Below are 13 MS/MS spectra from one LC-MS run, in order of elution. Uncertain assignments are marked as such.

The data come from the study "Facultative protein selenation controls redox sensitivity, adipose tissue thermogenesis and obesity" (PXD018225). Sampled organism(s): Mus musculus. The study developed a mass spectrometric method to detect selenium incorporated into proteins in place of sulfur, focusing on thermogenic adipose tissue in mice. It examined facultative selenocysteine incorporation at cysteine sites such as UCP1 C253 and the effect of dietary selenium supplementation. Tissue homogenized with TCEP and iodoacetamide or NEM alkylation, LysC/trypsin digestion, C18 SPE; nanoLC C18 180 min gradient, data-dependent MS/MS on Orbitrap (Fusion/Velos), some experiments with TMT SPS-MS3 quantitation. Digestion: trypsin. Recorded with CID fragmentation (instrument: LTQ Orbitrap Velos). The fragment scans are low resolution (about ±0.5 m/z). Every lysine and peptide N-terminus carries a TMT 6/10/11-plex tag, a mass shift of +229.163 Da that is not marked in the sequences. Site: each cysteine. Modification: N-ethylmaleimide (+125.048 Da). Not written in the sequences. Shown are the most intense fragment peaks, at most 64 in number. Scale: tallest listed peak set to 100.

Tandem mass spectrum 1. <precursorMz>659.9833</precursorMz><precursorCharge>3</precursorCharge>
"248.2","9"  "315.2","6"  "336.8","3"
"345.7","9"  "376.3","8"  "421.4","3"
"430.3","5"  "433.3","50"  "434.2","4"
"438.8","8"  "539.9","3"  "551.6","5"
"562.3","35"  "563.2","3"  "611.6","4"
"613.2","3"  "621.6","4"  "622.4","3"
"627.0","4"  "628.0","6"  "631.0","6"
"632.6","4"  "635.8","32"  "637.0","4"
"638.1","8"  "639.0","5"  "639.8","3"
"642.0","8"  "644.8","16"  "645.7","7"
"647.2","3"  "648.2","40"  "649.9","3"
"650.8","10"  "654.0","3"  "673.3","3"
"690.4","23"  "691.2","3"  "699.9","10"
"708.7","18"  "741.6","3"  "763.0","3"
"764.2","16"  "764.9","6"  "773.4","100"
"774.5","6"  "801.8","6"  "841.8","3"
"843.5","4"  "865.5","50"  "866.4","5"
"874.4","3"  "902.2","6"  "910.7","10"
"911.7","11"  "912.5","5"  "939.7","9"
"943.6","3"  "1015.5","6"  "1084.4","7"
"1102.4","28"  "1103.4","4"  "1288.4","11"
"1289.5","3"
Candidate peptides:
1. EYSSM[Oxidation]DGSWQEGK	firm
PTMs: oxidation on M5; Formula: C79[13C]8H130N18[15N]2O30S; Calculated mass: 1976.9192 Da; Mass error: +4.5 ppm; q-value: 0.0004; Protein: Sphingosine-1-phosphate lyase 1 (Sgpl1, Q8R0X7)
Peak assignments: 345.7 -> y4++, 376.3 -> y1, 433.3 -> y2, 434.2 -> y2 iso1, 438.8 -> y5++, 551.6 -> b8++, 562.3 -> y3, 563.2 -> y3 iso1, 635.8 -> b9-H2O++, 642.0 -> y9++, 644.8 -> b9++, 673.3 -> y4-NH3, 690.4 -> y4, 691.2 -> y4 iso1, 699.9 -> b10-H2O++, 708.7 -> b10++, 764.2 -> b11-H2O++, 773.4 -> b11++, 843.5 -> b5, 1015.5 -> b7, 1084.4 -> b8-H2O, 1102.4 -> b8, 1103.4 -> b8 iso1, 1288.4 -> b9, 1289.5 -> b9 iso1

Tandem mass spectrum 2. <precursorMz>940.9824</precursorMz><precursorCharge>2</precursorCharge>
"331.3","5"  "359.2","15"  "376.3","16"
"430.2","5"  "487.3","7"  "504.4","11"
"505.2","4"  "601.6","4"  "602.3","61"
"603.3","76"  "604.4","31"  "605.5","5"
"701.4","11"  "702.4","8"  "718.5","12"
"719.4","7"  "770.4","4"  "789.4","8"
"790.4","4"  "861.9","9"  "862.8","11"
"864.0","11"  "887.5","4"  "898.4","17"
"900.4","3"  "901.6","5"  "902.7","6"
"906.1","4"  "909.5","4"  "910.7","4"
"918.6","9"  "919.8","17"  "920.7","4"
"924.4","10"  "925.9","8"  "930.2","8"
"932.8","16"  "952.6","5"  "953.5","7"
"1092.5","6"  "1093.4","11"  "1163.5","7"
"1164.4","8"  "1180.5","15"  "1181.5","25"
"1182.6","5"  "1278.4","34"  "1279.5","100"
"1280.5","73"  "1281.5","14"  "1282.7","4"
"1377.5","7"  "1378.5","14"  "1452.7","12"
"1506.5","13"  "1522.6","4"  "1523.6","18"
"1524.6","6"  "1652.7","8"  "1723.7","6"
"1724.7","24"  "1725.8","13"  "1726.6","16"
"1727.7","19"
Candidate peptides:
1. EAGDVCYADVQK	firm
PTMs: only the fixed ones; Formula: C76[13C]8H131N17[15N]2O27S; Calculated mass: 1879.9392 Da; Mass error: +5.9 ppm; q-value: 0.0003; Protein: Serine/arginine-rich splicing factor 9 (Srsf9, Q9D0B0)
Peak assignments: 331.3 -> a1, 359.2 -> b1, 376.3 -> y1, 430.2 -> b2, 504.4 -> y2, 505.2 -> y2 iso1, 602.3 -> b4, 603.3 -> y3, 604.4 -> y3 iso1, 701.4 -> b5, 718.5 -> y4, 719.4 -> y4 iso1, 789.4 -> y5, 790.4 -> y5 iso1, 932.8 -> p-NH3++, 952.6 -> y6, 1092.5 -> b7, 1180.5 -> y7, 1278.4 -> b9, 1279.5 -> y8, 1280.5 -> y8 iso1, 1377.5 -> b10, 1522.6 -> y11

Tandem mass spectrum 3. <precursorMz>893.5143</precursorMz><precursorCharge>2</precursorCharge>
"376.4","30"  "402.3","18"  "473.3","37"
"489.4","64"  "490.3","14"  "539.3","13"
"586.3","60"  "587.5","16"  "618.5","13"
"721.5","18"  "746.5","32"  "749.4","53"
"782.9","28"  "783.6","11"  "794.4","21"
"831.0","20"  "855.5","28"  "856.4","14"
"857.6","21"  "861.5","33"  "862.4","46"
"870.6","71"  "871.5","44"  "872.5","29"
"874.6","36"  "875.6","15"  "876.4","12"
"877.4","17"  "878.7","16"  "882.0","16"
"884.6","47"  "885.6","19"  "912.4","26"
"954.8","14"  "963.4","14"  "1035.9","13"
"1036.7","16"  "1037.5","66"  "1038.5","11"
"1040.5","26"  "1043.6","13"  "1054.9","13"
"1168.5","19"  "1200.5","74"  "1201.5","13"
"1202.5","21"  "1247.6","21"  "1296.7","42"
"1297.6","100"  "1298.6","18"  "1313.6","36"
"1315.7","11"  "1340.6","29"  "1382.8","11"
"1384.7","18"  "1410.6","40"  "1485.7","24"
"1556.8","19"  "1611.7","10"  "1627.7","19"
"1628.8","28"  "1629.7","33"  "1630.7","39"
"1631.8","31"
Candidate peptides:
1. ATALYYQQELK	firm
PTMs: only the fixed ones; Formula: C77[13C]8H134N16[15N]2O23; Calculated mass: 1785.0078 Da; Mass error: +3.5 ppm; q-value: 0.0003; Protein: GRIP and coiled-coil domain-containing protein 1 (Gcc1, Q9D4H2)
Peak assignments: 376.4 -> y1, 402.3 -> b2, 473.3 -> b3, 489.4 -> y2, 490.3 -> y2 iso1, 586.3 -> b4, 587.5 -> b4 iso1, 618.5 -> y3, 746.5 -> y4, 749.4 -> b5, 857.6 -> y5-NH3, 874.6 -> y5, 875.6 -> y5 iso1, 884.6 -> p-H2O++, 912.4 -> b6, 1037.5 -> y6, 1038.5 -> y6 iso1, 1040.5 -> b7, 1168.5 -> b8, 1200.5 -> y7, 1201.5 -> y7 iso1, 1297.6 -> b9, 1298.6 -> b9 iso1, 1313.6 -> y8, 1384.7 -> y9, 1410.6 -> b10, 1485.7 -> y10

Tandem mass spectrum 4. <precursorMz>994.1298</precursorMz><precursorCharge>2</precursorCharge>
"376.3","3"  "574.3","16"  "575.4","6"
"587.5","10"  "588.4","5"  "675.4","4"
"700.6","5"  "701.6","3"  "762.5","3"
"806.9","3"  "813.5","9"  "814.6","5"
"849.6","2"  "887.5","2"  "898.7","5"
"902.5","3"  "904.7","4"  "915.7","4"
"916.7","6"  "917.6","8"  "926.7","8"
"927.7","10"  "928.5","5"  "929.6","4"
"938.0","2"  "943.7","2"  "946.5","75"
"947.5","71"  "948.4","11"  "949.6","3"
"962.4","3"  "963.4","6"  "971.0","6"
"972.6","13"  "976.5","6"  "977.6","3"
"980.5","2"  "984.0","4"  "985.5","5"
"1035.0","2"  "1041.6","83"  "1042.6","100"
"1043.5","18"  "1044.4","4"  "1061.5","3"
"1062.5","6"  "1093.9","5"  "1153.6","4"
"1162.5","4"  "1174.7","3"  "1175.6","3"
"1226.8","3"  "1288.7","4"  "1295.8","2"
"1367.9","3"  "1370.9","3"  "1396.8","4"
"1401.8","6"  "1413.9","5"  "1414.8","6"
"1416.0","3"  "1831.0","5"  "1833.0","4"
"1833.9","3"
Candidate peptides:
1. KLLLDPSSTPTK	firm
PTMs: only the fixed ones; Formula: C82[13C]12H162N17[15N]3O25; Calculated mass: 1986.2334 Da; Mass error: +5.9 ppm; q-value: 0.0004; Protein: Ragulator complex protein LAMTOR1 (Lamtor1, Q9CQ22)
Peak assignments: 376.3 -> y1, 574.3 -> y3, 575.4 -> y3 iso1, 587.5 -> b1, 588.4 -> b1 iso1, 675.4 -> y4, 762.5 -> y5, 813.5 -> b3, 814.6 -> b3 iso1, 898.7 -> a4, 926.7 -> b4, 946.5 -> y7, 1041.6 -> b5, 1061.5 -> y8, 1174.7 -> y9, 1295.8 -> b8-NH3, 1396.8 -> b9-NH3, 1413.9 -> b9

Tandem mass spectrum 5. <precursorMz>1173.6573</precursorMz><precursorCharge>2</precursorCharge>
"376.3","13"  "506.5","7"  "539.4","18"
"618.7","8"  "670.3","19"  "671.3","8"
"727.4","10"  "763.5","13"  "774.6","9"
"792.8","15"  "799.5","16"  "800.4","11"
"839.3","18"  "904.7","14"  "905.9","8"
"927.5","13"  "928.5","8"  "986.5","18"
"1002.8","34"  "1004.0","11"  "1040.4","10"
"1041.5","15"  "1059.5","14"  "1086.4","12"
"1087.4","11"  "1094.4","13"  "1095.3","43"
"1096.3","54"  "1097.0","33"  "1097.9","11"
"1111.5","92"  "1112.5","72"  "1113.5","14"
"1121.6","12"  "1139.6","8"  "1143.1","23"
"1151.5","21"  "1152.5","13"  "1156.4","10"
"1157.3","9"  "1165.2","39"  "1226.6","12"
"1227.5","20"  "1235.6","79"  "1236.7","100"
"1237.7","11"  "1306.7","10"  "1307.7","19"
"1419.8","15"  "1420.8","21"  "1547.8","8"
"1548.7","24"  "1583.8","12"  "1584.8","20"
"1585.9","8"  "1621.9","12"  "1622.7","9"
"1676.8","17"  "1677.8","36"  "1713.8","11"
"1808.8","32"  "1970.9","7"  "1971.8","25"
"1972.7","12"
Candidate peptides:
1. LYQEKDALQEMYK	firm
PTMs: only the fixed ones; Formula: C98[13C]12H175N20[15N]3O30S; Calculated mass: 2345.2910 Da; Mass error: +3.9 ppm; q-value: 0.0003; Protein: 1-acyl-sn-glycerol-3-phosphate acyltransferase gamma (Agpat3, Q9D517)
Peak assignments: 376.3 -> y1, 506.5 -> b2, 539.4 -> y2, 670.3 -> y3, 671.3 -> y3 iso1, 763.5 -> b4, 774.6 -> b9++, 792.8 -> y9++, 799.5 -> y4, 904.7 -> b11++, 927.5 -> y5, 928.5 -> y5 iso1, 1002.8 -> y12++, 1040.4 -> y6, 1111.5 -> y7, 1112.5 -> y7 iso1, 1226.6 -> y8, 1235.6 -> b6, 1306.7 -> b7, 1419.8 -> b8, 1547.8 -> b9, 1583.8 -> y9, 1676.8 -> b10, 1970.9 -> b12

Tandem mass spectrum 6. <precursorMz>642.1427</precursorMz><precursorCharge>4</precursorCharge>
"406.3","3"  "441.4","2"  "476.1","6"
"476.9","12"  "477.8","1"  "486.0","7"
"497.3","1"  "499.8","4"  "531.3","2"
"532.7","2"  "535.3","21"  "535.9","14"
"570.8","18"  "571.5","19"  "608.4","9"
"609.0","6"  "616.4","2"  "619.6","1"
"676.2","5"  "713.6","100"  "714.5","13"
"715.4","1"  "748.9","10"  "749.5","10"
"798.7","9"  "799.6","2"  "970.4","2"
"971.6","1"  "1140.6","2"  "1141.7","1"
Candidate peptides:
1. GPFLPASAVAPIPSPSNKK	good
PTMs: only the fixed ones; Formula: C111[13C]12H200N25[15N]3O30; Calculated mass: 2564.5299 Da; Mass error: +4.6 ppm; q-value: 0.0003; Protein: FAST kinase domain-containing protein 4 (Tbrg4, Q91YM4)
Peak assignments: 476.1 -> y9+++, 486.0 -> b8++, 499.8 -> y10+++, 535.3 -> b9++, 570.8 -> b10++, 608.4 -> y7++, 676.2 -> b12++, 713.6 -> y9++, 748.9 -> y10++, 798.7 -> y11++, 1140.6 -> b10, 1141.7 -> b10 iso1

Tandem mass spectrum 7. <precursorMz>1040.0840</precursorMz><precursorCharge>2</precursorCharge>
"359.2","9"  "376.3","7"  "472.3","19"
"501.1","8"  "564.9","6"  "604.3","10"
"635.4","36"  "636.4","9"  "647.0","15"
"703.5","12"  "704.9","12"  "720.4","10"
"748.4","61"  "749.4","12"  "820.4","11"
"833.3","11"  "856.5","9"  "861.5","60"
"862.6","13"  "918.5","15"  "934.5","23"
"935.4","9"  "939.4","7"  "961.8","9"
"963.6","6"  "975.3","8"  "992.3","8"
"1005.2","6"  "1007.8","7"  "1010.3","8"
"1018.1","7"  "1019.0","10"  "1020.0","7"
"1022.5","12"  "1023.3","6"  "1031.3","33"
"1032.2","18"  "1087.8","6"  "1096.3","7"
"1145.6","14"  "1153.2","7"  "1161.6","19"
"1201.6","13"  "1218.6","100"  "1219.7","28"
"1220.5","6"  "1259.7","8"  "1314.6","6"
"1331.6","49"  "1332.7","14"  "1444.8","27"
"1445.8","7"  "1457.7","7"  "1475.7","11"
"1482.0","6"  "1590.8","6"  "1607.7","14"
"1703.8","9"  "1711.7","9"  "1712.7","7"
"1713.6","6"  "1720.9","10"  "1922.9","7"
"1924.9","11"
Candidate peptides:
1. ELYLIGNLNSENNK	firm
PTMs: only the fixed ones; Formula: C86[13C]8H153N21[15N]2O29; Calculated mass: 2078.1414 Da; Mass error: +5.8 ppm; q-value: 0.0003; Protein: Volume-regulated anion channel subunit LRRC8D (Lrrc8d, Q8BGR2)
Peak assignments: 359.2 -> b1 or y1-NH3, 376.3 -> y1, 472.3 -> b2, 604.3 -> y3, 635.4 -> b3, 636.4 -> b3 iso1, 720.4 -> a4, 748.4 -> b4, 749.4 -> b4 iso1, 820.4 -> y5, 861.5 -> b5, 862.6 -> b5 iso1, 918.5 -> b6, 934.5 -> y6, 935.4 -> y6 iso1, 1031.3 -> p-H2O++, 1145.6 -> b8, 1161.6 -> y8, 1201.6 -> y9-NH3, 1218.6 -> y9, 1219.7 -> y9 iso1, 1259.7 -> b9, 1314.6 -> y10-NH3, 1331.6 -> y10, 1332.7 -> y10 iso1, 1444.8 -> y11, 1445.8 -> y11 iso1, 1457.7 -> b11-H2O, 1475.7 -> b11, 1590.8 -> y12-NH3, 1607.7 -> y12, 1703.8 -> b13, 1720.9 -> y13

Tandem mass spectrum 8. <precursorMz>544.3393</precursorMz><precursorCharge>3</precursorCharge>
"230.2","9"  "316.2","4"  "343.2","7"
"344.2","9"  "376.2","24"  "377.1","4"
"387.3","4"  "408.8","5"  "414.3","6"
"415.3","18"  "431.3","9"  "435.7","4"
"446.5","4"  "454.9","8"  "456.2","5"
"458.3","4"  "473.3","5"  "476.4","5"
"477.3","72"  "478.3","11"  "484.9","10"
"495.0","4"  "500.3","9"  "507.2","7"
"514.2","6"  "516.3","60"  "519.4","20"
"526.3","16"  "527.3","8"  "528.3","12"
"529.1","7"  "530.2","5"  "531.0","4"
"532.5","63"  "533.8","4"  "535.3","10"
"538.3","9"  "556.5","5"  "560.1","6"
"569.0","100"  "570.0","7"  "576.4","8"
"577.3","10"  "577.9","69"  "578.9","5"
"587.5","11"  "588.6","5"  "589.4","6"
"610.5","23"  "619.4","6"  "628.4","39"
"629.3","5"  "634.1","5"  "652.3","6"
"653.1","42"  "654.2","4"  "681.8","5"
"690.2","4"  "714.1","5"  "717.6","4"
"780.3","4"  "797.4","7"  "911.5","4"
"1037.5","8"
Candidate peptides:
1. IMIPINGSVTK	firm
PTMs: only the fixed ones; Formula: C68[13C]8H133N15[15N]2O19S; Calculated mass: 1629.9893 Da; Mass error: +4.1 ppm; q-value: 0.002
Peak assignments: 343.2 -> b1, 376.2 -> y1, 377.1 -> y1 iso1, 477.3 -> y2, 478.3 -> y2 iso1, 484.9 -> b7++, 519.4 -> b8-H2O++, 528.3 -> b8++, 538.3 -> p-H2O+++, 569.0 -> b9-H2O++, 576.4 -> y3, 577.9 -> b9++, 587.5 -> b3, 588.6 -> b3 iso1, 628.4 -> b10++, 797.4 -> b5, 911.5 -> b6

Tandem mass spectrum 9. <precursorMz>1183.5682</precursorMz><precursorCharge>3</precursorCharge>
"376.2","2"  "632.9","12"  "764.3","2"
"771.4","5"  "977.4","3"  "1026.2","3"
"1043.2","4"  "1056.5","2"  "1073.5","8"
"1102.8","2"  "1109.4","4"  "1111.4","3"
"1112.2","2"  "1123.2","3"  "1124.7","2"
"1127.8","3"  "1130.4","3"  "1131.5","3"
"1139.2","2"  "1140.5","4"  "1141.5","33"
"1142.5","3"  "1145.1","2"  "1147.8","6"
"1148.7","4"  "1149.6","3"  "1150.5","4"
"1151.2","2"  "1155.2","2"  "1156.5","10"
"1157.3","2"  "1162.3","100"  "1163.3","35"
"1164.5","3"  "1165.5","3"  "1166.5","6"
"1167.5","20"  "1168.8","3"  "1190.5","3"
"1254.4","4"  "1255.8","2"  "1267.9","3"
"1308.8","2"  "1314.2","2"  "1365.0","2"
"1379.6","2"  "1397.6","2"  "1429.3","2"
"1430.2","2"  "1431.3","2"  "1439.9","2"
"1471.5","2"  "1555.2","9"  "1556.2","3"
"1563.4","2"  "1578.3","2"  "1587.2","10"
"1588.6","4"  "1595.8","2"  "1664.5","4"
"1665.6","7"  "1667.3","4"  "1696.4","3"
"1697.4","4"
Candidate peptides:
1. ETM[Oxidation]CSSMNPIMAQCFDKSELSDK	good
PTMs: oxidation on M3; Formula: C141[13C]12H245N32[15N]3O50S5; Calculated mass: 3547.6622 Da; Mass error: +5.8 ppm; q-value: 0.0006; Protein: Unconventional myosin-Ic (Myo1c, Q9WTI7)
Peak assignments: 376.2 -> y1, 632.9 -> y7++, 977.4 -> y12++, 1043.2 -> y13++, 1140.5 -> b7, 1254.4 -> b8, 1587.2 -> b22++

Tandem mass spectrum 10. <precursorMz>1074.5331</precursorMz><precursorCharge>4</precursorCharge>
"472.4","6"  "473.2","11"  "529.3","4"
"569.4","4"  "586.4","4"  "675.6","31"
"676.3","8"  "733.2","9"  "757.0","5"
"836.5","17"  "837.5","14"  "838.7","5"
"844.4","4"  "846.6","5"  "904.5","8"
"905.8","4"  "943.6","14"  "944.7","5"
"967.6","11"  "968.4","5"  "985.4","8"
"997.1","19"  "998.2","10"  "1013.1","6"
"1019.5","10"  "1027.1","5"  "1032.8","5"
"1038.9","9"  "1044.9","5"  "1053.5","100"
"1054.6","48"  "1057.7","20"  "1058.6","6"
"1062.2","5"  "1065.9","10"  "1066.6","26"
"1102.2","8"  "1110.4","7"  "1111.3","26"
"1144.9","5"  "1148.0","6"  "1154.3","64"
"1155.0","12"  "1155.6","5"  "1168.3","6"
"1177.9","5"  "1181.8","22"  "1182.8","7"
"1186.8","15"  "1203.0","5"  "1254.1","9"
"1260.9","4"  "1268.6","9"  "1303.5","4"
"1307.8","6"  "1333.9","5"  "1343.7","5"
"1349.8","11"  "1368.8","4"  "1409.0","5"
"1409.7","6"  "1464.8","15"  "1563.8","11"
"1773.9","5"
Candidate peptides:
1. EVMSVSYASTNLEWLHGCPPPYHTFEEPTYVK	tentative
Peak assignments: 676.3 -> b4, 836.5 -> y5, 844.4 -> b6-H2O, 967.6 -> y14++, 985.4 -> b23+++, 1154.3 -> b27+++, 1155.6 -> a9, 1181.8 -> b18++, 1409.0 -> b22++

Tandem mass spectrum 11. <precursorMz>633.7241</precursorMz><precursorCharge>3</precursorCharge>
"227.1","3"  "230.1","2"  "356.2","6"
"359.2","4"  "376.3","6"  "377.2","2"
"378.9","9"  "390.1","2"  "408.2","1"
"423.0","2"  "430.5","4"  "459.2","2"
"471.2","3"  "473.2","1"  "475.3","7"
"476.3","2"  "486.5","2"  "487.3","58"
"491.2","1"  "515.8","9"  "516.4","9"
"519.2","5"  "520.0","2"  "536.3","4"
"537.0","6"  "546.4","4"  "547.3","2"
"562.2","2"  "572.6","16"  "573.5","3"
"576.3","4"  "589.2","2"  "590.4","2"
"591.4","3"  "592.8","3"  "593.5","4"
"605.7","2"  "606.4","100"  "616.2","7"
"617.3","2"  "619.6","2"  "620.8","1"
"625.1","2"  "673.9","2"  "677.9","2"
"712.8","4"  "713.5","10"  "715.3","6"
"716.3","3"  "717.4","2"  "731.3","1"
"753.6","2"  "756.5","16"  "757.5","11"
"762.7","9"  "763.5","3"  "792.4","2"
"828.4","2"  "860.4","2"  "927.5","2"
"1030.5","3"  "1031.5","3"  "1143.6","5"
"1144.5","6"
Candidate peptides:
1. GNMGTGILGLPLAVK	good
PTMs: only the fixed ones; Formula: C80[13C]8H153N19[15N]2O22S; Calculated mass: 1898.1429 Da; Mass error: +4.0 ppm; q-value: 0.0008; Protein: Proton-coupled amino acid transporter 2 (Slc36a2, Q8BHK3)
Peak assignments: 359.2 -> y1-NH3, 376.3 -> y1, 377.2 -> y1 iso1, 378.9 -> y5++, 475.3 -> y2, 476.3 -> y2 iso1, 487.3 -> b8++, 515.8 -> b9++, 546.4 -> y3, 572.6 -> b10++, 756.5 -> y5, 762.7 -> b14++, 1030.5 -> b9, 1031.5 -> b9 iso1, 1143.6 -> b10

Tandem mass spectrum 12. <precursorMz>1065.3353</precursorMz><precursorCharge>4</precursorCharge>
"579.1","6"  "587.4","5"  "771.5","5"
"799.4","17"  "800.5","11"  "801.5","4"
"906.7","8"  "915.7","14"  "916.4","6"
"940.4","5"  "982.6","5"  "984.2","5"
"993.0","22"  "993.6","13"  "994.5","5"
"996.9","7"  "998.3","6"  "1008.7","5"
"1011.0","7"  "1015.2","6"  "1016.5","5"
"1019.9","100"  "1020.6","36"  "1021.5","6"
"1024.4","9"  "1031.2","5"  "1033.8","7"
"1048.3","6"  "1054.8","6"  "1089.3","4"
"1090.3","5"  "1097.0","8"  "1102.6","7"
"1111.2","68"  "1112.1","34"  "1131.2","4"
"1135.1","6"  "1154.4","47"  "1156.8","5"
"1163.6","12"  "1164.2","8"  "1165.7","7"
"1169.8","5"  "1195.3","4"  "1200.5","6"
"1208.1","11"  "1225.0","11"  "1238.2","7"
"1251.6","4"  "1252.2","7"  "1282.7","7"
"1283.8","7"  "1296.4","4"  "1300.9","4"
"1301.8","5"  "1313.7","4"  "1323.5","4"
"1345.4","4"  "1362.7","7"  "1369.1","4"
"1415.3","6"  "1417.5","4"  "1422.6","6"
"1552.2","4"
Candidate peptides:
1. QQTPDKPSPNMFYIDPEKGDIVTVVSPALLDR	good
PTMs: only the fixed ones; Formula: C183[13C]12H312N43[15N]3O57S; Calculated mass: 4257.2964 Da; Mass error: +3.7 ppm; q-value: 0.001
Peak assignments: 771.5 -> y7, 799.4 -> b5, 800.5 -> b5 iso1, 915.7 -> b12++, 993.0 -> b20+++, 1019.9 -> y17++, 1111.2 -> b15++, 1154.4 -> y27+++, 1156.8 -> b6, 1163.6 -> b25+++, 1169.8 -> y11, 1225.0 -> y29+++ or b27+++, 1282.7 -> y12

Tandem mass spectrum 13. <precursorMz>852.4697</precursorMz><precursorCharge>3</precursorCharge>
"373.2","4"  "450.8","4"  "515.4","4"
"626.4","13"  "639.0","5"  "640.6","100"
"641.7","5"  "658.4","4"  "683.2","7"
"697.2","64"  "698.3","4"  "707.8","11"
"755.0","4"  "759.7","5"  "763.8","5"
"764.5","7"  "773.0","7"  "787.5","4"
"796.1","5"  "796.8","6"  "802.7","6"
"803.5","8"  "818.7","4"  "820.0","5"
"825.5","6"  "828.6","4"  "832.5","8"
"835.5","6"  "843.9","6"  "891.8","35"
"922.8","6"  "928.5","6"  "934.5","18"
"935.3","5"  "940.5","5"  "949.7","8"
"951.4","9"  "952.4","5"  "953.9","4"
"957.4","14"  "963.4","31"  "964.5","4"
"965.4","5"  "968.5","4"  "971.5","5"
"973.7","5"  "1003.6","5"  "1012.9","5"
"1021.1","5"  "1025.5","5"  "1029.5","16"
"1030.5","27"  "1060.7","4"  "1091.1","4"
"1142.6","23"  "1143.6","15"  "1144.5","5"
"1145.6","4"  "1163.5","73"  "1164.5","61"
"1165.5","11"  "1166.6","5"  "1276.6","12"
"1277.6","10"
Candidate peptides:
1. SVIELEELHLPDSCFLK	good
PTMs: only the fixed ones; Formula: C111[13C]8H189N23[15N]2O34S; Calculated mass: 2554.3759 Da; Mass error: +4.5 ppm; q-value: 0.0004; Protein: Protein CMSS1 (Cmss1, Q9CZT6)
Peak assignments: 639.0 -> y8++, 640.6 -> b9++, 658.4 -> b4, 697.2 -> b10++, 707.8 -> y9++, 763.8 -> y10++, 828.6 -> y11++, 934.5 -> y5-NH3, 935.3 -> y5-NH3 iso1, 951.4 -> y5, 952.4 -> y5 iso1, 1029.5 -> b7, 1142.6 -> b8, 1143.6 -> b8 iso1, 1163.5 -> y7, 1164.5 -> y7 iso1, 1276.6 -> y8, 1277.6 -> y8 iso1